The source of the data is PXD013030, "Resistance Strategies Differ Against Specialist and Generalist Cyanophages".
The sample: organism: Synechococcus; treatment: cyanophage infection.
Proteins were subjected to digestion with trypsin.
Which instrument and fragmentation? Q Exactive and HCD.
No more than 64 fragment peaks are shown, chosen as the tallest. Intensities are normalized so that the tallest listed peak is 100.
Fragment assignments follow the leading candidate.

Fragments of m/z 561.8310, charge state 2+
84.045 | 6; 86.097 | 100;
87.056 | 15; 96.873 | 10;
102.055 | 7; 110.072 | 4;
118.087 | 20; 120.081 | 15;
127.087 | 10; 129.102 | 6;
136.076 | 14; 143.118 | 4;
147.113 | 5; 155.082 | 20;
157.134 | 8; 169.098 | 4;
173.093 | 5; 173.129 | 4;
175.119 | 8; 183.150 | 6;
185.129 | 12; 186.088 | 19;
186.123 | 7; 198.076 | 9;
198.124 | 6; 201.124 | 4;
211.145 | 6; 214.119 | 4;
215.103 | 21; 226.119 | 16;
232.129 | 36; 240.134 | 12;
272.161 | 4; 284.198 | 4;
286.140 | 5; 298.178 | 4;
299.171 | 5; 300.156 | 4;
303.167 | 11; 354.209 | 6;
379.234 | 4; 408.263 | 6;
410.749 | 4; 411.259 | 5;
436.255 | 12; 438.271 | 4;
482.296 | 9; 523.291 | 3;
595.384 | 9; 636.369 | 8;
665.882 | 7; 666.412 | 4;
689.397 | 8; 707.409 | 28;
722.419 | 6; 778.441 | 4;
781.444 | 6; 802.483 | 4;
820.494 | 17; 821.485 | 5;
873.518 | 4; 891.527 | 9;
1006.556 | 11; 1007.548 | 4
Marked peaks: 86.097 immonium L/I, 87.056 immonium N, 118.087 y1, 127.087 a2, 155.082 b2, 157.134 LA-CO internal, 169.098 PA internal, 173.129 LS-CO internal, 183.150 PL-CO internal, 185.129 LA internal, 186.088 AN internal, 198.124 a3, 201.124 LS internal, 211.145 PL internal, 214.119 y2-H2O, 215.103 y2-NH3, 226.119 b3, 232.129 y2, 272.161 SLA internal, 286.140 y3-NH3, 298.178 PLS internal, 299.171 LAN internal, 303.167 y3, 379.234 PAPL internal, 408.263 a5, 411.259 PLSL internal, 436.255 b5, 482.296 PLSLA internal, 523.291 b6, 595.384 PLSLAL internal, 636.369 b7, 689.397 b8-H2O, 707.409 b8, 802.483 b9-H2O, 820.494 b9, 873.518 b10-H2O, 891.527 b10
Plausible peptides:
1. GPAPLSLALANV [99%]
Molecular formula: C51H87N13O15
Monoisotopic mass: 1121.6445 Da
Backbone bonds with an ion: 9 of 11
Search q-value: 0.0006
Cleavage: one end was not made by the enzyme
Order not shown by the fragments: G1-P2, P4-L5